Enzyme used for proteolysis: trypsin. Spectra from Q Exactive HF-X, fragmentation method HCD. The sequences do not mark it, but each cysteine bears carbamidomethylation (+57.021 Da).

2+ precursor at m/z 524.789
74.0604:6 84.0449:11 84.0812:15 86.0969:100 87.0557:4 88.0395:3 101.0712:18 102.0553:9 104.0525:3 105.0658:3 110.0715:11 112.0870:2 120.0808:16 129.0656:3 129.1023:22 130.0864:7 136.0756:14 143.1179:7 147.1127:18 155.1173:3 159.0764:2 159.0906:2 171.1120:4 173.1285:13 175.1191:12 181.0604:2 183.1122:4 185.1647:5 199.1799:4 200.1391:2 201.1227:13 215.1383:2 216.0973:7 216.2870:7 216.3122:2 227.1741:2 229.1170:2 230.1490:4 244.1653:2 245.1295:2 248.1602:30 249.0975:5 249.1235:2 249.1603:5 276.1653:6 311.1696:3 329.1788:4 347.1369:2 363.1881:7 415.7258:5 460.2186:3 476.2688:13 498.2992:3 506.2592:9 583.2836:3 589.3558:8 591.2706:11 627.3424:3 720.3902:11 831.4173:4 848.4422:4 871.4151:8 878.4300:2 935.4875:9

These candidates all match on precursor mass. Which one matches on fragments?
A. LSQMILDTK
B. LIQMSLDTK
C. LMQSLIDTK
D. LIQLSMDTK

Candidate A: LSQMILDTK.

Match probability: 0.99
Fragment annotation:
  74.0604 immonium T
  84.0449 immonium Q-NH3
  84.0812 immonium K-NH3
  86.0969 immonium L/I
  88.0395 immonium D
  101.0712 immonium Q
  104.0525 immonium M
  129.1023 y1-H2O
  130.0864 y1-NH3
  147.1127 y1
  173.1285 a2
  183.1122 b2-H2O
  199.1799 internal IL-CO
  201.1227 b2
  216.0973 internal SQ
  227.1741 internal IL
  229.1170 internal LD
  230.1490 y2-H2O
  245.1295 internal MI
  248.1602 y2
  311.1696 b3-H2O
  329.1788 b3
  347.1369 internal SQM
  363.1881 y3
  415.7258 y7-H2O++
  460.2186 b4
  476.2688 y4
  589.3558 y5
  720.3902 y6
  831.4173 y7-NH3
  848.4422 y7
  935.4875 y8